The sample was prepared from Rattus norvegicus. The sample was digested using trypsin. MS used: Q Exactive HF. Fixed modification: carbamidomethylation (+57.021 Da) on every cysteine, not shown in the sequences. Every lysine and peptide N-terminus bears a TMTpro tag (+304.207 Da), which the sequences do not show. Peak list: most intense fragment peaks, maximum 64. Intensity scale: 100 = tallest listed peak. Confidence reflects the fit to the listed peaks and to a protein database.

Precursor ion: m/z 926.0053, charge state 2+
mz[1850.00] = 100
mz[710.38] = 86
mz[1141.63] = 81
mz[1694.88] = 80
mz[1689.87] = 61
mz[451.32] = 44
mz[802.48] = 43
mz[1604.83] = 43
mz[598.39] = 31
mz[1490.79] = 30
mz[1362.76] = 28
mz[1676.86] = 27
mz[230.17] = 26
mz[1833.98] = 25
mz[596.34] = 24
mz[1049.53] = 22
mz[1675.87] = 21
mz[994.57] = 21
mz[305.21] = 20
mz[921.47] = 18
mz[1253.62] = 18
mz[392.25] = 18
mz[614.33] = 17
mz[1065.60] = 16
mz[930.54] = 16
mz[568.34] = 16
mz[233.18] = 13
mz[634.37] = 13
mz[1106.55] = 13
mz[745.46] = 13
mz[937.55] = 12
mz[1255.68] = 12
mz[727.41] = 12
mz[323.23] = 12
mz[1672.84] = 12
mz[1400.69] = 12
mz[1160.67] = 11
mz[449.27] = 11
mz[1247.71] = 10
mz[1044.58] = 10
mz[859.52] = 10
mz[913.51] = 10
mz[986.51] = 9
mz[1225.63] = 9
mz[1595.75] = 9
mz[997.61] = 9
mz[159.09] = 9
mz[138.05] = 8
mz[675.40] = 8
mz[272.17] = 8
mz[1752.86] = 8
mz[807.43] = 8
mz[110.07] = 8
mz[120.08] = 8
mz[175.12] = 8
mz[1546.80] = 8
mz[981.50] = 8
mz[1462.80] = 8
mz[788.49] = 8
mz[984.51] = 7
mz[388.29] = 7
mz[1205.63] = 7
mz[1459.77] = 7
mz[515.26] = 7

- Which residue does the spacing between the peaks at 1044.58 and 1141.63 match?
  The residue matching the gap of 97.05 is proline (P), residue mass 97.05.

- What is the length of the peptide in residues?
  Number of residues: 11.

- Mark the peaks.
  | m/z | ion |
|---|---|
| 451.32 | y1 |
| 598.39 | y2 |
| 745.46 | y3 |
| 802.48 | y4 |
| 930.54 | y5 |
| 1044.58 | y6 |
| 1141.63 | y7 |
| 1255.68 | y8 |
| 1459.77 | y10 |
| 392.25 | b1 |
| 449.27 | b2 |
| 596.34 | b3 |
| 710.38 | b4 |
| 807.43 | b5 |
| 921.47 | b6 |
| 1049.53 | b7 |
| 1106.55 | b8 |
| 1253.62 | b9 |
| 1400.69 | b10 |
| 913.51 | y5-NH3 |
| 568.34 | a3 |
| 1225.63 | a9 |
| 120.08 | imm. F |
| 305.21 | intact tag |

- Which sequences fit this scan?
  SGFNPNQGFFK
Probability: 99%

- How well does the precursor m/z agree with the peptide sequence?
  Expected m/z 926.0059; deviation -0.6 ppm.